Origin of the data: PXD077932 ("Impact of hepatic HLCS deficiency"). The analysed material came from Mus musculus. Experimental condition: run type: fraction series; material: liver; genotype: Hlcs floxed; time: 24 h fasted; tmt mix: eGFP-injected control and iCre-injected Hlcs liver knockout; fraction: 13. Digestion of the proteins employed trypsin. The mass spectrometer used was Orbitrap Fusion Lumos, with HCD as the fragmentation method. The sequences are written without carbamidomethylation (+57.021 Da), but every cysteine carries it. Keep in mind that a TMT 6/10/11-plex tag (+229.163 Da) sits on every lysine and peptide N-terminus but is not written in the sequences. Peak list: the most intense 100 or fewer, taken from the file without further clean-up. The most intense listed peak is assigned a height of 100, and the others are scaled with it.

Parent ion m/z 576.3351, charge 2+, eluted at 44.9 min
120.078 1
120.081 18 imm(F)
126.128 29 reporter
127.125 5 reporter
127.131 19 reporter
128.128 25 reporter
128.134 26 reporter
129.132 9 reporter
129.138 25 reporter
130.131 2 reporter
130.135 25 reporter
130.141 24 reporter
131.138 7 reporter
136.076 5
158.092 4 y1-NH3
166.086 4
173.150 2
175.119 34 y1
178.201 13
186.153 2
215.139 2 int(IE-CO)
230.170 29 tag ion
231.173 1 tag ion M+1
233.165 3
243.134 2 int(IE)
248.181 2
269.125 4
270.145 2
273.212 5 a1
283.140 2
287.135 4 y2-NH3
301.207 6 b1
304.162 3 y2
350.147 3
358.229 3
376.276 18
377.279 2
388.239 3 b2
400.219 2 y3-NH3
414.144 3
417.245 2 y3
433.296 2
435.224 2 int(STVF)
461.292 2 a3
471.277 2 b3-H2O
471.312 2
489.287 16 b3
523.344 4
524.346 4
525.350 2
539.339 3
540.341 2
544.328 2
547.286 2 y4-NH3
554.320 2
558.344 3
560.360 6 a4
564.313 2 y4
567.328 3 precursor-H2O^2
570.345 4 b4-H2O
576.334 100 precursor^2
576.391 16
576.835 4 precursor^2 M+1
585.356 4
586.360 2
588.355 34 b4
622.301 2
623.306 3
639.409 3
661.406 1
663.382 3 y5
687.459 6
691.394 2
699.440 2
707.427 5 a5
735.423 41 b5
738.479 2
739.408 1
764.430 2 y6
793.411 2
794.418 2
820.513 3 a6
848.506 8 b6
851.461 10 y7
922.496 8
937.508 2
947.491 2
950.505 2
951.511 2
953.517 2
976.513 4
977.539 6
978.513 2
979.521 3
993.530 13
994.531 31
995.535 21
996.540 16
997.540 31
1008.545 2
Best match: ASTVFIER (99%)
Mods: only the fixed ones
Theoretical neutral mass: 1150.6549 Da
Share of listed intensity explained: 66%
Cleavages seen: 7 of 7
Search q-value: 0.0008
Protein: Glutamine--tRNA ligase (Qars1, Q8BML9)
Species: Mus musculus
Cleavage: one end was not made by the enzyme